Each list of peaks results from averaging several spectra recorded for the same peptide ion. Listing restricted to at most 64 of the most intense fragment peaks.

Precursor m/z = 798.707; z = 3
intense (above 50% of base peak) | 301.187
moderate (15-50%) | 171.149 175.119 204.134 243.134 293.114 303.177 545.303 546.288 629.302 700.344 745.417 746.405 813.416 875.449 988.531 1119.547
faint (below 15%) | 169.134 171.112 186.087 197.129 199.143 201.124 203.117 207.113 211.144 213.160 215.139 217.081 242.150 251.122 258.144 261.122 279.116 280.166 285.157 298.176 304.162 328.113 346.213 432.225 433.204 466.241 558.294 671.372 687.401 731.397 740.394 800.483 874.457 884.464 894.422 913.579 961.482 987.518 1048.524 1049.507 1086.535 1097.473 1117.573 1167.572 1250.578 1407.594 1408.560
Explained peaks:
175.119,y1+
303.177,y2+
466.241,y3+
629.302,y4+
700.344,y5+
813.416,y6+
884.464,y7+
1086.535,y9+
211.144,b2+
298.176,b3+
558.294,b5+
671.372,b6+
280.166,b3-H2O+
740.394,b7-H2O+
Peptide matches:
- PLSPYLSFAGN[Deamidated]C[Carbamidomethyl]SDAIAYYQR - very high
Modified residues: deamidation on N11 and carbamidomethylation on C12
Formula: C108H156N26O34S
Explained intensity: 25%
Backbone bonds with an ion: 12 of 20
Protein: Protein YjdN (yjdN, P16681)
Position in protein: 2-22
Species: Escherichia coli

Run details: The sample was sourced from Escherichia coli. Fragmentation method: HCD.